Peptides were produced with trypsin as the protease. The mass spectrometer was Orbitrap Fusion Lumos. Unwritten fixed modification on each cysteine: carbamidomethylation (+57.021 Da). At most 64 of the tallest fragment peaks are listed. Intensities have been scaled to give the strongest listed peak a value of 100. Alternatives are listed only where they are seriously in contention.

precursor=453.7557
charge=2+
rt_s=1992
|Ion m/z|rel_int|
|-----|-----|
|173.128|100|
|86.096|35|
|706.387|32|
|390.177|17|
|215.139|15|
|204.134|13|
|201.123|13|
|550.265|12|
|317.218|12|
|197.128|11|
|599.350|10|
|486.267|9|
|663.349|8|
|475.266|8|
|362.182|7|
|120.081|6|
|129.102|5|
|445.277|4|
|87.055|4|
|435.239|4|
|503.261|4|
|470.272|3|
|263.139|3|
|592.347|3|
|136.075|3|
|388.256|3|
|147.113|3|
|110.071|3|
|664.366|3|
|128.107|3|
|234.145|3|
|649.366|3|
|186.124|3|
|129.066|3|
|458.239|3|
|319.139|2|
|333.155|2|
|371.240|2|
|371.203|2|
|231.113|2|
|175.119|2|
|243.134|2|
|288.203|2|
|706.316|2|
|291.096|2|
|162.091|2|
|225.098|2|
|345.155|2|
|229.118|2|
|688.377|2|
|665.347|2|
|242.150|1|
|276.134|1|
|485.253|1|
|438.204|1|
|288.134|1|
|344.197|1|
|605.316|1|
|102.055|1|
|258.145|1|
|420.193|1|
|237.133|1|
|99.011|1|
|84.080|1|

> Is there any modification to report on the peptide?
None to report.

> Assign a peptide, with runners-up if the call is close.
  SLGGFGAIGK, very high

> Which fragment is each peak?
| m/z | ion |
|---|---|
| 84.080 | imm(K-NH3) |
| 86.096 | imm(L/I) |
| 120.081 | imm(F) |
| 129.066 | int GA |
| 129.102 | y1-H2O |
| 147.113 | y1 |
| 173.128 | a2 |
| 186.124 | y2-H2O |
| 201.123 | b2 |
| 204.134 | y2 |
| 242.150 | int GAI |
| 258.145 | b3 |
| 276.134 | int FGA |
| 317.218 | y3 |
| 319.139 | int GGFG |
| 333.155 | int GFGA |
| 388.256 | y4 |
| 445.277 | y5 |
| 592.347 | y6 |
| 649.366 | y7 |
| 706.387 | y8 |

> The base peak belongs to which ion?
Peak m/z 173.128 -> a2: the first 2 residues (SL), charge 1+, minus CO.

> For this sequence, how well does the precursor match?
Theoretical m/z 453.7558; mass error -0.2 ppm.

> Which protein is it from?
Zinc metalloprotease (rseP, A0A2D3LJ15), residues 371 to 380; the same sequence is also encoded elsewhere (other genes: 2).